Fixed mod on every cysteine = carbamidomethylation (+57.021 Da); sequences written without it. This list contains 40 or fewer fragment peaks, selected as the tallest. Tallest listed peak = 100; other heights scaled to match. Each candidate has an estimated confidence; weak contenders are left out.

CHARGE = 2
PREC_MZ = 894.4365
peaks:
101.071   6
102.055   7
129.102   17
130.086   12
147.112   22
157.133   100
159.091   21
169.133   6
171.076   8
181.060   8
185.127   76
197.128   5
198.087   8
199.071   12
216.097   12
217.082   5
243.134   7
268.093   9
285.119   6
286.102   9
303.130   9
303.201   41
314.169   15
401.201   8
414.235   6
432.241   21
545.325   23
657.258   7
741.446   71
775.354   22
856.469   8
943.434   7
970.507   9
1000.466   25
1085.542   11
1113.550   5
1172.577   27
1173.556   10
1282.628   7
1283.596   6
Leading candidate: AIESSQSDNDPVLEGVK
Estimated confidence: almost certain
Error: -0.0 ppm; Intensity explained: 81%; Backbone bonds with an ion: 12 of 16; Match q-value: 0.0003; Neutral mass: 1786.858 Da
Fragment ions:
101.07  Imm-Q
102.06  Imm-E
129.10  y1-H2O+
130.09  y1-NH3+
147.11  y1+
157.13  a2+
169.13  internal PV-CO
185.13  b2+
197.13  internal PV
198.09  internal SQ-H2O
199.07  internal ES-H2O
216.10  internal SQ
217.08  internal ES
243.13  internal IE
285.12  internal SSQ-H2O
303.13  internal SSQ
303.20  y3+
314.17  b3+
401.20  b4+
414.24  y4-H2O+
432.24  y4+
545.33  y5+
741.45  y7+
856.47  y8+
970.51  y9+
1085.54  y10+
1172.58  y11+
1282.63  y12-H2O+
1283.60  y12-NH3+

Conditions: Proteins were digested with trypsin. Spectra from Q Exactive. Fragment peaks have been charge-reduced to 1+ wherever their charge could be determined.